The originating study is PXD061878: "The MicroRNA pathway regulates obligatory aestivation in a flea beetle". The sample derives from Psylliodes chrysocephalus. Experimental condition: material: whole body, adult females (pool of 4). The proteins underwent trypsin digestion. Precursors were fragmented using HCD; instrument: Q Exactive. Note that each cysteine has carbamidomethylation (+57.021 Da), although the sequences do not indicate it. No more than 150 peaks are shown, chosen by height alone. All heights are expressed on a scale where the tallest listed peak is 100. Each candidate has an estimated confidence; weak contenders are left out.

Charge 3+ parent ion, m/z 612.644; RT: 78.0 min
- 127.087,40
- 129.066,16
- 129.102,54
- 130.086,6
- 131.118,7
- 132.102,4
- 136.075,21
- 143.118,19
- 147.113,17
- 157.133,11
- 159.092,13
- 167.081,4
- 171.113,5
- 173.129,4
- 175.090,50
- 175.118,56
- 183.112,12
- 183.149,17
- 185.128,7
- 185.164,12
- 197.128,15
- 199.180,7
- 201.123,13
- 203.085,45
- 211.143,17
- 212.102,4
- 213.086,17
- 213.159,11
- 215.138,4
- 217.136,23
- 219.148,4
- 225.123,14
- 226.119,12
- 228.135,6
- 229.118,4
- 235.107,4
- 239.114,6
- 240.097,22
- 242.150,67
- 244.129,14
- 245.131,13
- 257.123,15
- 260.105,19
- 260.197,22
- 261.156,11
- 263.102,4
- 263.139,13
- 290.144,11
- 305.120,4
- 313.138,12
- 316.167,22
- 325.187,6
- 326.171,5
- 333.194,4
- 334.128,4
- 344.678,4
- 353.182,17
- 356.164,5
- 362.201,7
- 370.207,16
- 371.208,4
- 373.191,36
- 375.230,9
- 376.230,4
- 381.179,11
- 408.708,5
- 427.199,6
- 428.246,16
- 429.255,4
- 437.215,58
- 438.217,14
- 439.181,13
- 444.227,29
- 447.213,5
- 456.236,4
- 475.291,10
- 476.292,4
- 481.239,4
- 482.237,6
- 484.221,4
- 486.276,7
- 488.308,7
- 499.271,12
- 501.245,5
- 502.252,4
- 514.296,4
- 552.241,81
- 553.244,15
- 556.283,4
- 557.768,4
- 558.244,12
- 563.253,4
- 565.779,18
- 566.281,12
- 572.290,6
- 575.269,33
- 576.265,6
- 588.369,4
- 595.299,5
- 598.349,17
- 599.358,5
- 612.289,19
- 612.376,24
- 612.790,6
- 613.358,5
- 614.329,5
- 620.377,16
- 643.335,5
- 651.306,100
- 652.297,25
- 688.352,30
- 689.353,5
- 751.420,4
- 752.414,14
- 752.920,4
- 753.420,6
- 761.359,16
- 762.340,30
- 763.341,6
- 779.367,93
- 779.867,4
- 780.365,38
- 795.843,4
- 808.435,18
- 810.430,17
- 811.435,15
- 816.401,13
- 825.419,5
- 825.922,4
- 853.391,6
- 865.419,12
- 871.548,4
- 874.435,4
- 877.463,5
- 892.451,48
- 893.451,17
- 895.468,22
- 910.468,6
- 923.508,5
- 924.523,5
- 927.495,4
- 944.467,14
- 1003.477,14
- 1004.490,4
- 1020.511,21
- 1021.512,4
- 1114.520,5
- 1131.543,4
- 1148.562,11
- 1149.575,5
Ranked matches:
1. AMLQMIQQLQVDFDR (firm)
Mods: none
Formula: C79H130N22O24S2
Matched intensity: 54%
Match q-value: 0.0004
Source protein: Dynamin (PSYICH_LOCUS11145, A0A9P0D2L6)
Organism: Psylliodes chrysocephalus
Peak identities:
175.090 a2
175.118 y1
203.085 b2
217.136 internal-ML-CO
228.135 internal-QV
235.107 internal-DF-CO
242.150 internal-LQ
245.131 internal-ML
257.123 internal-QQ
260.105 internal-QM
263.102 internal-DF
290.144 y2
316.167 b3
370.207 internal-IQQ
371.208 internal-IQQ isotope
373.191 internal-MLQ
381.179 y6-H2O++
427.199 b4-NH3
437.215 y3
438.217 y3 isotope
444.227 b4
486.276 internal-LQMI
501.245 internal-QMIQ
552.241 y4
553.244 y4 isotope
558.244 b5-NH3
565.779 y9-H2O++
566.281 y9-H2O++ isotope
575.269 b5
651.306 y5
688.352 b6
689.353 b6 isotope
761.359 y6-H2O
762.340 y6-NH3
763.341 y6-NH3 isotope
779.367 y6
780.365 y6 isotope
816.401 b7
874.435 y7-H2O
892.451 y7
893.451 y7 isotope
944.467 b8
1003.477 y8-NH3
1020.511 y8
1021.512 y8 isotope
1131.543 y9-NH3
1148.562 y9
1149.575 y9 isotope